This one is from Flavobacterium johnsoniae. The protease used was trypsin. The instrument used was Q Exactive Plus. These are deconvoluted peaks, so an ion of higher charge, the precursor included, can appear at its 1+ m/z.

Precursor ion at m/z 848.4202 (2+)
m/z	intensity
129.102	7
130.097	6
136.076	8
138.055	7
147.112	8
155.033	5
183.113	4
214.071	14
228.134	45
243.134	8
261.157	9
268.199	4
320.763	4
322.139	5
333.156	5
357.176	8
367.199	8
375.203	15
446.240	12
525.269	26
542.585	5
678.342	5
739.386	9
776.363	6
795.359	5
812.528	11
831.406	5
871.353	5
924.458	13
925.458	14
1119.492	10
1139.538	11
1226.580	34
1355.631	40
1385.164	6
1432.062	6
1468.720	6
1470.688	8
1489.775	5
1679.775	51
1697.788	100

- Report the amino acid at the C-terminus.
  The residue is lysine (K).

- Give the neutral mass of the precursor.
  Take the m/z, subtract 1.00728, multiply what remains by 2, and you get 1694.826 Da.

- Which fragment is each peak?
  {"147.112": "y1 +K", "367.199": "y3 +GY", "525.269": "y5 +GT", "924.458": "y8 +WNV", "1139.538": "y10 +SQ", "1226.580": "y11 +S", "1355.631": "y12 +E", "1468.720": "y13 +I", "228.134": "b3 +GAV", "129.102": "y1-H2O", "322.139": "internal TGY", "136.076": "imm Y", "925.458": "y8 13C"}

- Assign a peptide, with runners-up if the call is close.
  {"GAVIESSQWNVGTGYK": 0.99}

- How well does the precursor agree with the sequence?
  Calc. m/z 848.4205, error -0.3 ppm.

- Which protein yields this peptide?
  Secreted protein (BKM63_15795, A0A1J7CHU9), residues 174 to 189; number of other genes with the same peptide: 1.